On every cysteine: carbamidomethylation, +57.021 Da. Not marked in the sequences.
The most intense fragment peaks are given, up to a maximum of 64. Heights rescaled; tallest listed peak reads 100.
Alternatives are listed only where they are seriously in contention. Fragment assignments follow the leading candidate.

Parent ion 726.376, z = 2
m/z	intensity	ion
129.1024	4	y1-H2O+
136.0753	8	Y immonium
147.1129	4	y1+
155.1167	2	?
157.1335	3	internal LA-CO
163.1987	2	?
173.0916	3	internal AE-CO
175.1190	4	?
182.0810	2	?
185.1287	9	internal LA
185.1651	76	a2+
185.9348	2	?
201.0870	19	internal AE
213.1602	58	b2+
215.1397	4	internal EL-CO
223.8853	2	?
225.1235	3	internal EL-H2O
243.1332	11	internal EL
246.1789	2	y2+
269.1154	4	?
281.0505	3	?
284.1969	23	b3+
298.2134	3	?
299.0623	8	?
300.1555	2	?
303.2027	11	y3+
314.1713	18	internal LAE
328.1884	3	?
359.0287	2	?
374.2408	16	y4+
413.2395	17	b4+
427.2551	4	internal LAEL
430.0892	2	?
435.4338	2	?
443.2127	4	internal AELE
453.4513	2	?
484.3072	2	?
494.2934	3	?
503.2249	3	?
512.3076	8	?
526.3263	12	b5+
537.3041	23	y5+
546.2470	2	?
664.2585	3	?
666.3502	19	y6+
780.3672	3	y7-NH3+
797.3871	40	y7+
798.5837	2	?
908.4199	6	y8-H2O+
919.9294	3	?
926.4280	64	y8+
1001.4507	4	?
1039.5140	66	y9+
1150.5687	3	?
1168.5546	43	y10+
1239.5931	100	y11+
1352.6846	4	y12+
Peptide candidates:
  VLAELEMEYAGVK | 99%
PTMs: none; Elemental formula: C65H106N14O21S; Intensity explained: 90%; Bonds covered: 12 of 12; Protein: Eukaryotic translation initiation factor 5B (LOC113507680, A0A7E5X1N7); Position in protein: 173-185; Protein's organism: Trichoplusia ni; Residues whose order the peaks leave open: none

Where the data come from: The study's record names Spodoptera frugiperda and Trichoplusia ni. The sample: strain: High Five; material: cells; extract: tryptic peptides, high pH reversed-phase prefractionated; method: MaxQuant Andromeda peak list, HCD FTMS. enzyme=trypsin. Note that fragments of known charge are reported as if singly charged.